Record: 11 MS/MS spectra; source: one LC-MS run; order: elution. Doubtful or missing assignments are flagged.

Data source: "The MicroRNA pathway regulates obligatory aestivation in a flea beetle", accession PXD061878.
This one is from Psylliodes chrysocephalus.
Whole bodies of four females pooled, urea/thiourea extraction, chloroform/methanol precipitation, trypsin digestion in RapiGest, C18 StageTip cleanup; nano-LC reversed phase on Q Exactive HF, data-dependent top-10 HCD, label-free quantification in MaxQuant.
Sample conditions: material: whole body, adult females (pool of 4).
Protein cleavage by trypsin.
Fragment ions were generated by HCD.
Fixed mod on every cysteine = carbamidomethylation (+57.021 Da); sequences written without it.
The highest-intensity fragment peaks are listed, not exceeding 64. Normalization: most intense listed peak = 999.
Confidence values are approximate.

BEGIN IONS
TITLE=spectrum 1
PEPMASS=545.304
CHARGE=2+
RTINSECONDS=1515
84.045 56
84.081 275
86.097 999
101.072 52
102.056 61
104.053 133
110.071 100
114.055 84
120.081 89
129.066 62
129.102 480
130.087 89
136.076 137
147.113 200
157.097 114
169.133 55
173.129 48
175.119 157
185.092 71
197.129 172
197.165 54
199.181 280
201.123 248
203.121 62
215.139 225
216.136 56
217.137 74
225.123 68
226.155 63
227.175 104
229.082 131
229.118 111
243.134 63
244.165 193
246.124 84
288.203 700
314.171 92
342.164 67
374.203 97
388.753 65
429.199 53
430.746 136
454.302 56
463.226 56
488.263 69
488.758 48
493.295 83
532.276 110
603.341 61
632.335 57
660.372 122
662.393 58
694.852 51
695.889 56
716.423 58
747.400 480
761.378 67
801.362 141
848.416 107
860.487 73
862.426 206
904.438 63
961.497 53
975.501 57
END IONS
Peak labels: 84.045 Imm-E-H2O, 86.097 Imm-L/I, 102.056 Imm-E, 175.119 y1+, 199.181 a2+, 227.175 b2+, 288.203 y2+, 488.263 y8++, 632.335 y5+, 761.378 y6+, 862.426 y7+, 975.501 y8+
Likeliest peptide: LLTEENTLR picked at isotope +1
Estimated confidence: 90%
PTMs: none
Chemical formula: C46H81N13O17
Calculated monoisotopic mass: 1087.5873 Da
Intensity explained: 33%
Organism: Psylliodes chrysocephalus
Residues whose order the peaks leave open: E5-T7

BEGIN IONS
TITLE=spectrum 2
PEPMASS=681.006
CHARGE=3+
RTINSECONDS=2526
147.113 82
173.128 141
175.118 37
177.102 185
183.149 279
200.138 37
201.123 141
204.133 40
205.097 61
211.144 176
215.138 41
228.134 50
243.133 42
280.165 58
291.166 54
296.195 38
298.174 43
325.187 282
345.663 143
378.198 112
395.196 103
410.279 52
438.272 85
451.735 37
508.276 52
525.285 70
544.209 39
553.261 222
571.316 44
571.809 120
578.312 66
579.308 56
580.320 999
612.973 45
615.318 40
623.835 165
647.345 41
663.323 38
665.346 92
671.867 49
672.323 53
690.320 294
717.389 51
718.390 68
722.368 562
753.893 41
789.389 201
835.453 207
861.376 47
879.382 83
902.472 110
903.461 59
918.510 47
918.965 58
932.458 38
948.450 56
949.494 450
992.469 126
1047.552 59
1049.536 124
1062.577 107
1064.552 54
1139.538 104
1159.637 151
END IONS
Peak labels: 147.113 y1+, 177.102 a2+, 205.097 b2+, 345.663 y6++, 395.196 y7++, 451.735 y8++, 553.261 y5+, 612.973 y16+++, 690.320 y6+, 753.893 y13++, 789.389 y7+, 861.376 b8-H2O+, 879.382 b8+, 902.472 y8+, 918.965 y16++, 992.469 b9+, 1049.536 y9+, 1139.538 b10+
Likeliest peptide: GFSNEKDTIFIVHGFSDK
Estimated confidence: 99%
PTMs: none
Chemical formula: C93H137N23O29
Calculated monoisotopic mass: 2039.9953 Da
Intensity explained: 27%
Organism: Psylliodes chrysocephalus
Cleavage: one end was not made by the enzyme
Residues whose order the peaks leave open: G1-F2, S3-E5, K6-T8, G14-D17

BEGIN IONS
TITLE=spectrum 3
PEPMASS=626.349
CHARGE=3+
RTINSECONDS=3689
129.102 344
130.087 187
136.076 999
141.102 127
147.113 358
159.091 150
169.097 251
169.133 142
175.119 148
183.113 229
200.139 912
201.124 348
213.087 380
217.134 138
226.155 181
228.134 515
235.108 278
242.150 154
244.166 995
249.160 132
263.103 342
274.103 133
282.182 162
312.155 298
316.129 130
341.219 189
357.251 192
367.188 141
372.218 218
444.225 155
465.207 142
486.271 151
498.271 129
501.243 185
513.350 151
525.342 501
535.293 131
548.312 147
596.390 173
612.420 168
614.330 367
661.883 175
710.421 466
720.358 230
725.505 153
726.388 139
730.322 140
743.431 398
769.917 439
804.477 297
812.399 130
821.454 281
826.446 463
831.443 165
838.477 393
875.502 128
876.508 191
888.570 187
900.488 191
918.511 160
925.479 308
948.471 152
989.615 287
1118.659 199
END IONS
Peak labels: 129.102 y1-H2O+, 130.087 y1-NH3+, 147.113 y1+, 226.155 y2-H2O+, 244.166 y2+, 282.182 internal-PAL, 312.155 internal-PDV, 341.219 internal-VIQ, 357.251 y3+, 444.225 internal-PFAQ, 486.271 b5+, 525.342 y5+, 614.330 b6+, 710.421 y7+, 821.454 y8-NH3+, 838.477 y8+, 925.479 b9+
Likeliest peptide: IGPFAQPDVIQNAPALPK picked at isotope +1
Estimated confidence: 99%
PTMs: none
Chemical formula: C87H138N22O24
Calculated monoisotopic mass: 1875.0254 Da
Intensity explained: 33%
Organism: Psylliodes chrysocephalus
Residues whose order the peaks leave open: I1-A5, P7-V9, N12-A13, P14-A15

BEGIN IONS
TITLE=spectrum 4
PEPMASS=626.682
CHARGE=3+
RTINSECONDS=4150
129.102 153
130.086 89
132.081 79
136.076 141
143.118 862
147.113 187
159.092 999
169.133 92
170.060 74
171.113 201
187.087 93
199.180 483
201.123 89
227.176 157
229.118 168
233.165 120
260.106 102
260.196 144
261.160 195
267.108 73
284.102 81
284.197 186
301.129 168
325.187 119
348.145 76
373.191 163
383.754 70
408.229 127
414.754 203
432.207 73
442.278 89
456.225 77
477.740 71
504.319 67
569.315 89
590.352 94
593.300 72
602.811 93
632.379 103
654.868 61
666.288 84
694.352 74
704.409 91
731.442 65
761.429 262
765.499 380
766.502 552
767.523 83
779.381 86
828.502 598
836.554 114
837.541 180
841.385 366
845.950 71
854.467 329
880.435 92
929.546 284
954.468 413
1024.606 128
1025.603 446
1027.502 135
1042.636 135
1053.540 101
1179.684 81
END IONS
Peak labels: 129.102 y1-H2O+, 130.086 y1-NH3+, 143.118 a2+, 147.113 y1+, 159.092 Imm-W, 171.113 b2+, 199.180 internal-LL-CO, 201.123 internal-VE-CO, 227.176 internal-LL, 229.118 internal-VE, 260.106 internal-QM, 260.196 y2+, 267.108 internal-EH, 301.129 internal-WN, 325.187 internal-PVQ, 373.191 internal-QML, 414.754 y7++, 456.225 internal-PVQM, 504.319 y4+, 569.315 internal-PVQML, 590.352 y10++, 632.379 y5+, 654.868 y11++, 704.409 y12++, 731.442 y6+, 761.429 y13++, 828.502 y7+, 845.950 y14-NH3++, 854.467 y14++, 929.546 y8+, 1024.606 y9-H2O+, 1025.603 y9-NH3+, 1042.636 y9+, 1179.684 y10+
Likeliest peptide: GLWNVEHLTPVQMLLK
Estimated confidence: 99%
PTMs: none
Chemical formula: C87H140N22O22S
Calculated monoisotopic mass: 1877.0233 Da
Intensity explained: 63%
Organism: Psylliodes chrysocephalus
Cleavage: one end was not made by the enzyme
Residues whose order the peaks leave open: G1-L2, M13-L14

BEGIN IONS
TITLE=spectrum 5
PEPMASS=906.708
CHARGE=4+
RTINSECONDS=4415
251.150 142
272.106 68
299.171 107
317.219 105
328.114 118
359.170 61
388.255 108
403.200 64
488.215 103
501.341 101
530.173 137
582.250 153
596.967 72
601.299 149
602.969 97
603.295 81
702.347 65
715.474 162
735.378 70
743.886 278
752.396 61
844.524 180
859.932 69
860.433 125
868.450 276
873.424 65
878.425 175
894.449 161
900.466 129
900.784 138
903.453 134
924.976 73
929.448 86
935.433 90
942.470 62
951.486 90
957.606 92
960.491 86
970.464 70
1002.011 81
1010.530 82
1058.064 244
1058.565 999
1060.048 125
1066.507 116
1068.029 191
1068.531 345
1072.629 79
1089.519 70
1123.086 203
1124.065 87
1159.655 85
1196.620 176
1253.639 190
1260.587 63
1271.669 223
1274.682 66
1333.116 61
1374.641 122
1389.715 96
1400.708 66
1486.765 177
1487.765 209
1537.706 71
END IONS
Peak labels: 251.150 b2+, 317.219 y3+, 328.114 internal-DPD, 388.255 y4+, 501.341 y5+, 530.173 internal-PDDSD, 582.250 b5+, 715.474 y7+, 735.378 y14-NH3++, 743.886 y14++, 752.396 b13++, 844.524 y8+, 859.932 b15++, 860.433 b15++ isotope, 894.449 b16-H2O++, 903.453 b16++, 929.448 b8+, 951.486 b17-NH3++, 957.606 y9+, 1002.011 b18-NH3++, 1010.530 b18++, 1066.507 b9+, 1068.029 b19++, 1068.531 b19++ isotope, 1072.629 y10+, 1159.655 y11+, 1274.682 y12+, 1389.715 b12+, 1486.765 y14+, 1487.765 y14+ isotope
Likeliest peptide: LHDTDPLHHPLINTNSLTDPDDSDLETLLAGIK picked at isotope +3
Estimated confidence: 95%
PTMs: none
Chemical formula: C157H250N42O56
Calculated monoisotopic mass: 3619.8006 Da
Intensity explained: 45%
Organism: Psylliodes chrysocephalus
Residues whose order the peaks leave open: L1-H2, D3-D5, P6-H8, P10-I12, T14-N15, L17-T18, P20-D21, T27-L28, G31-K33

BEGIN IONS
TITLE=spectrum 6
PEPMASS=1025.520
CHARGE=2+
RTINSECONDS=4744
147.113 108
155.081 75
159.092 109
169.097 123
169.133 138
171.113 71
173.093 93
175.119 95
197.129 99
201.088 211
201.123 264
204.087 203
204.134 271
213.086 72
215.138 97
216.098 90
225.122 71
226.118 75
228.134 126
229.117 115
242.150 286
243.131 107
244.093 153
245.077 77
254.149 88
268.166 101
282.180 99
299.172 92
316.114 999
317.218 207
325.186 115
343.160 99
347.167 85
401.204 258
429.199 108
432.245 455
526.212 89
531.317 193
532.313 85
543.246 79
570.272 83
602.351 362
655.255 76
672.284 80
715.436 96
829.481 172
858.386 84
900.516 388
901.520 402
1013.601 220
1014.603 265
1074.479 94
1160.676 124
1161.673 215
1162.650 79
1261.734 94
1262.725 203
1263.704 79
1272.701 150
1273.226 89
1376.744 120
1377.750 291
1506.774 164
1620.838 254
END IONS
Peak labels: 147.113 y1+, 171.113 internal-AV, 173.093 a2+, 201.088 b2+, 201.123 internal-DI-CO, 204.134 y2+, 216.098 internal-NE-CO, 228.134 internal-IN, 229.117 internal-DI, 244.093 internal-NE, 245.077 internal-ED, 299.172 internal-IAN, 316.114 b3+, 317.218 y3+, 343.160 internal-DIN, 401.204 a4+, 429.199 b4+, 432.245 y4+, 526.212 b5-NH3+, 531.317 y5+, 543.246 b5+, 602.351 y6+, 655.255 b6-NH3+, 672.284 b6+, 715.436 y7+, 829.481 y8+, 900.516 y9+, 901.520 y9+ isotope, 1013.601 y10+, 1014.603 y10+ isotope, 1160.676 y11+, 1161.673 y11+ isotope, 1376.744 y13+, 1377.750 y13+ isotope
Likeliest peptide: AEDINEDTFIANIAVDLGK picked at isotope +2
Estimated confidence: 99%
PTMs: none
Chemical formula: C89H142N22O33
Calculated monoisotopic mass: 2047.0110 Da
Intensity explained: 67%
Organism: Psylliodes chrysocephalus
Residues whose order the peaks leave open: A1-E2, D7-T8

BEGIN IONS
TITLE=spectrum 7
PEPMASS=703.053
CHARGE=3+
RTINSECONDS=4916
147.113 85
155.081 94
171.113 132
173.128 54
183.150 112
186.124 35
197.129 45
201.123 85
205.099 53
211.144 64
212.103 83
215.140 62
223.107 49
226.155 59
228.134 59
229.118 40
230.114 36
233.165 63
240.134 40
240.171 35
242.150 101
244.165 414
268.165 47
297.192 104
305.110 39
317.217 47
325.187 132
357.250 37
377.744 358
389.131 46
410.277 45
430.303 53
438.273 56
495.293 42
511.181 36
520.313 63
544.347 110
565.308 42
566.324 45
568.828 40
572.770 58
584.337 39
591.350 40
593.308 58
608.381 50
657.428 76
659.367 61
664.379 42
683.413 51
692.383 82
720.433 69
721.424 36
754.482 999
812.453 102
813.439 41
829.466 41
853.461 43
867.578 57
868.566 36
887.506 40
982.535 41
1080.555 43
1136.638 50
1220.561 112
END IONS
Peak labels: 147.113 y1+, 171.113 b2+, 183.150 internal-IP-CO, 197.129 internal-TI-H2O, 205.099 internal-FG, 211.144 internal-IP, 215.140 internal-TI, 228.134 internal-LN, 242.150 b3+, 317.217 y3+, 325.187 internal-PLN, 377.744 y7++, 389.131 internal-GTDD, 430.303 y4+, 438.273 internal-IPLN, 495.293 internal-PLNLG, 544.347 y5+, 593.308 b6+, 608.381 internal-PLNLGL, 657.428 y6+, 664.379 a7+, 692.383 b7+, 754.482 y7+, 1220.561 b13-H2O+
Likeliest peptide: LGAFGFVGTDDGTIPLNLGLK picked at isotope +2
Estimated confidence: 99%
PTMs: none
Chemical formula: C97H153N23O29
Calculated monoisotopic mass: 2104.1205 Da
Intensity explained: 55%
Organism: Psylliodes chrysocephalus
Residues whose order the peaks leave open: L1-G2, F4-F6, G8-I14, G19-L20

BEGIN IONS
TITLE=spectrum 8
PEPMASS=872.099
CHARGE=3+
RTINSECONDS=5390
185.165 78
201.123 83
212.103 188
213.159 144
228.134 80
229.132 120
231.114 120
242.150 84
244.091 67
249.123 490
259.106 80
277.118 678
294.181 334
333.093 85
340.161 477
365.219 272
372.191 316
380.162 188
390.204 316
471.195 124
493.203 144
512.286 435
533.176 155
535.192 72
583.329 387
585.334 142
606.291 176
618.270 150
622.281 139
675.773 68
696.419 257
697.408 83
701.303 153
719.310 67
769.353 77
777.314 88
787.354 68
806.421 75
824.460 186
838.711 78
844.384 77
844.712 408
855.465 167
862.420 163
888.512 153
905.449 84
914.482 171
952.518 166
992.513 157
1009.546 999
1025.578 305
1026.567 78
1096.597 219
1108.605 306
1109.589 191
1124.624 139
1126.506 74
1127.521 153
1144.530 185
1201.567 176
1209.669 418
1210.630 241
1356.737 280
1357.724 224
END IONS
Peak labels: 201.123 internal-TV, 212.103 internal-PN, 242.150 internal-QL, 249.123 a2+, 259.106 b2-H2O+, 277.118 b2+, 294.181 y2+, 340.161 internal-PNQ, 365.219 y3+, 372.191 b3-H2O+, 380.162 internal-MFT, 390.204 b3+, 512.286 y4+, 583.329 y5+, 618.270 internal-PNQMF, 622.281 b5-H2O+, 696.419 y6+, 769.353 b6-H2O+, 787.354 b6+, 824.460 y7+, 905.449 y16-NH3++, 952.518 y8+, 992.513 y9-NH3+, 1009.546 y9+, 1108.605 y10+, 1126.506 b9+, 1209.669 y11+, 1356.737 y12+
Likeliest peptide: EFLYSFPNQMFTVGQQLAFAFK picked at isotope +1
Estimated confidence: 90%
Alternatives: EFLYSFPN(deam)QMFTVGQQLAFAFK, probability 5%
PTMs: none
Chemical formula: C126H177N27O32S
Calculated monoisotopic mass: 2612.2774 Da
Intensity explained: 60%
Organism: Psylliodes chrysocephalus
Residues whose order the peaks leave open: E1-F2, Y4-F6, P7-Q9, F21-K22

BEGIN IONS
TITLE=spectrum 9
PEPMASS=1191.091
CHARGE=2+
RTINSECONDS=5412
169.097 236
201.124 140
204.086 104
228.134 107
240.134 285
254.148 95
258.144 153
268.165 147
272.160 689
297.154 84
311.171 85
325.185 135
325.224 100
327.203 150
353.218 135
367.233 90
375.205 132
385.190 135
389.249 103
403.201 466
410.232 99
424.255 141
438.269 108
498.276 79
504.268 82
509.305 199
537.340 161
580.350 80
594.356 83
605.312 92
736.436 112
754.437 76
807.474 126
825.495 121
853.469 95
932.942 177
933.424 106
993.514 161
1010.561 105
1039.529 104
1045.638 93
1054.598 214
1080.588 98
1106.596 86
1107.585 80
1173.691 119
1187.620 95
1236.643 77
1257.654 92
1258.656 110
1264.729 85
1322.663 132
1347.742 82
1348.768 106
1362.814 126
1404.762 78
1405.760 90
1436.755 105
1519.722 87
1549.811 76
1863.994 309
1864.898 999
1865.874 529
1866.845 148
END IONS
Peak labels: 201.124 b2+, 254.148 b3-H2O+, 272.160 b3+, 375.205 a4+, 385.190 b4-H2O+, 389.249 y3+, 403.201 b4+, 498.276 b5-H2O+, 504.268 y4+, 1039.529 y9+, 1257.654 y11+, 1258.656 y11+ isotope
Likeliest peptide: SIAMIPTFCTAFFTSLSDLTR picked at isotope +2
Estimated confidence: 85%
PTMs: only the fixed ones
Chemical formula: C107H167N25O32S2
Calculated monoisotopic mass: 2378.1650 Da
Intensity explained: 23%
Organism: Psylliodes chrysocephalus
Residues whose order the peaks leave open: S1-I2, I5-T10, A11-F12, F13-S17, L19-R21

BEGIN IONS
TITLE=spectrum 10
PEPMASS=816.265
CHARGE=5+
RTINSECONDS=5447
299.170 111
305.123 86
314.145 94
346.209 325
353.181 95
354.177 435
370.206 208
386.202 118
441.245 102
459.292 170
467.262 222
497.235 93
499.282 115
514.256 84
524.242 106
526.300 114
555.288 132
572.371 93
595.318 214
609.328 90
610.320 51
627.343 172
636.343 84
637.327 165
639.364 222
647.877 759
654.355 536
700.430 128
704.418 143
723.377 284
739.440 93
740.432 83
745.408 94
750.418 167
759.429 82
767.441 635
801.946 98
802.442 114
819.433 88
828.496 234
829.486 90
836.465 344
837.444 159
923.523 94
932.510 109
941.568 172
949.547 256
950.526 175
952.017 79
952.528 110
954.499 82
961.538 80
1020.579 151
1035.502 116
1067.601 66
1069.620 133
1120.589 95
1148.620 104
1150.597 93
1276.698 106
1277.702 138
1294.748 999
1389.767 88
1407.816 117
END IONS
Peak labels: 299.170 internal-GQI, 314.145 internal-QQG, 346.209 y3+, 353.181 b3-NH3+, 354.177 internal-PQQ, 370.206 b3+, 386.202 internal-IQSG, 441.245 internal-LAQQ, 459.292 y4+, 467.262 internal-LPQQ, 555.288 b5+, 572.371 y5+, 595.318 internal-PQQLQ, 636.343 b6-H2O+, 637.327 b6-NH3+, 639.364 y11-NH3++, 647.877 y11++, 654.355 b6+, 700.430 y6+, 704.418 y12++, 723.377 internal-PQQLQQ, 739.440 a7+, 750.418 b7-NH3+, 767.441 b7+, 828.496 y7+, 941.568 y8+, 952.528 y17-NH3++, 1069.620 y9+, 1120.589 b10+, 1277.702 y11-NH3+, 1294.748 y11+, 1407.816 y12+
Likeliest peptide: IQQGQVLPQQLQQLLAQQIQSGQILPQQLQQLLAQK picked at isotope +1
Estimated confidence: 65%
Alternatives: IQQGQVLPQQLQQLLAQQIQSGQ(deam)ILPQQLQQLLAQK, probability 10%; IQQGQVLPQQLQQLLAQQIQ(deam)SGQILPQQLQQLLAQK, probability 10%
Organism: Psylliodes chrysocephalus

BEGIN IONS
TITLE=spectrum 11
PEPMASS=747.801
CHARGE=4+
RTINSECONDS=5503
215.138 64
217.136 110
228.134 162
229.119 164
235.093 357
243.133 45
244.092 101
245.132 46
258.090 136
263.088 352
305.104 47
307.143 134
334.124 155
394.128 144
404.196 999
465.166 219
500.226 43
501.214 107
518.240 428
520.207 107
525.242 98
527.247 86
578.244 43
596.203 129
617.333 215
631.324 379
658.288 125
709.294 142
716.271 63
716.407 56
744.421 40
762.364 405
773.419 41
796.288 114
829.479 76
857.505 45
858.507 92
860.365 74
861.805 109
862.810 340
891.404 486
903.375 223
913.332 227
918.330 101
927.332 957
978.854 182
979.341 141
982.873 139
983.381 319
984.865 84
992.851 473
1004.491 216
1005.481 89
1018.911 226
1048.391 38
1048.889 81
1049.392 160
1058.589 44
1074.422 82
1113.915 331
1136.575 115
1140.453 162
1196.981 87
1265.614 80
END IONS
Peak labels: 215.138 internal-LE-CO, 217.136 internal-MI-CO, 228.134 internal-LN, 229.119 internal-ID, 235.093 a2+, 243.133 internal-LE, 244.092 internal-DQ, 245.132 internal-MI, 258.090 internal-PC, 263.088 b2+, 307.143 y2+, 334.124 internal-MMA, 394.128 b3+, 404.196 y3+, 465.166 b4+, 500.226 y4-H2O+, 501.214 y4-NH3+, 518.240 y4+, 596.203 b5+, 631.324 y5+, 709.294 b6+, 762.364 y6+, 891.404 y7+, 903.375 y15++, 983.381 y16++, 1004.491 y8+, 1018.911 y17++, 1074.422 y18-NH3++, 1140.453 y19++
Likeliest peptide: MMMAMIDQACSSTVEEMLEMLNPCK, carrying a calcium ion in place of two protons (+37.947 Da) at an undetermined site
Estimated confidence: 90%
Organism: Psylliodes chrysocephalus